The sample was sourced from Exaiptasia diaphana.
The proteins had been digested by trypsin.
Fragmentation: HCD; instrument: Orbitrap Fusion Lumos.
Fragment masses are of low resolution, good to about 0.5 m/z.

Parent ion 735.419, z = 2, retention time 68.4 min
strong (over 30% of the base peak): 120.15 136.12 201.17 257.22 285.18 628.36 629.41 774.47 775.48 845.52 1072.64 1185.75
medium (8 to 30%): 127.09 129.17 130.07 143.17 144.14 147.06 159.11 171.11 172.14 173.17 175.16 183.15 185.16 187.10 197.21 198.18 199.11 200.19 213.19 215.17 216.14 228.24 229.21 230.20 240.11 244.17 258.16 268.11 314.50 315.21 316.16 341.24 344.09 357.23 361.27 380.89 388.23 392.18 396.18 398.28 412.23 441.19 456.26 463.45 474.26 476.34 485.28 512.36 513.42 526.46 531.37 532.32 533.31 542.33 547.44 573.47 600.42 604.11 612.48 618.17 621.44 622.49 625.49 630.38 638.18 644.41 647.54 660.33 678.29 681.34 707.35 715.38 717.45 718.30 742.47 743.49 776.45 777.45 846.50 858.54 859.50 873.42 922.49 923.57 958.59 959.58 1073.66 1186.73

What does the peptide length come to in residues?
It contains 14 residues.

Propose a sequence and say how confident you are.
[Carbamidomethyl]-NIINIAGGIADTLK - probable

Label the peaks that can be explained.
a2+: 257.22
b2+: 285.18
y12+: 1185.75
y9+: 845.52
y11+: 1072.64
y8+: 774.47
y1-H2O+: 129.17
y12+ isotope: 1186.73
y11+ isotope: 1073.66
b3+: 398.28
a1+: 144.14
y10+: 958.59
y3+: 361.27
b4+: 512.36
y7+: 717.45
y1+: 147.06
b5+: 625.49
y5+: 547.44
y10+ isotope: 959.58
y9+ isotope: 846.50
b1+: 172.14
y6+: 660.33
b9+: 923.57
b2-NH3+: 268.11
y4+: 476.34

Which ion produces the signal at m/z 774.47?
The signal at m/z 774.47 corresponds to y8+, namely the last 8 residues (GGIADTLK), charge 1+.

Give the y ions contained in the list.
y1, y3, y4, y5, y6, y7, y8, y9, y10, y11 and y12.